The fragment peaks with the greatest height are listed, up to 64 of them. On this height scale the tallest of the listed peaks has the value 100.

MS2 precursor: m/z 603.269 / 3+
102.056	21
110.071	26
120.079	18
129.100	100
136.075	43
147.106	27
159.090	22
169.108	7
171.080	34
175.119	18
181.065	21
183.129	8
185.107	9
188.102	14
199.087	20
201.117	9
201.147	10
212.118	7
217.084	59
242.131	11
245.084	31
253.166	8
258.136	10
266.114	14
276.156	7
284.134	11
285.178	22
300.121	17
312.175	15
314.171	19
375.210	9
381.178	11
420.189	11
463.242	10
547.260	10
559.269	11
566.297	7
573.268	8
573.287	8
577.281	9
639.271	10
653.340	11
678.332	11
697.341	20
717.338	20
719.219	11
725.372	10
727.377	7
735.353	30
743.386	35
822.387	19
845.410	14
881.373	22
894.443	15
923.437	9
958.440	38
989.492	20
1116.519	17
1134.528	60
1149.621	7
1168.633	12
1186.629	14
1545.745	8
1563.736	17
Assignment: DEDWKPNTSGTSDVEK
Estimated confidence: near certain, 99%
Competing matches: n/a
PTMs: none | Chemical formula: C75H114N20O32 | Matched intensity: 27% | Bonds covered: 8 of 15 | Specificity: one end was not made by the enzyme | Stretches of unproven order: D1-E2, D3-K5, P6-N7, S12-V14, E15-K16
Matched peaks:
mz,ion
1134.528,y11
217.084,a2
735.353,y7
159.090,Imm-W
102.056,Imm-E
717.338,y7-H2O
822.387,y8
1116.519,y11-H2O
1563.736,y14
678.332,y6
559.269,y5-H2O
923.437,y9
577.281,y5
276.156,y2

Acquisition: Peptides were produced with trypsin as the protease.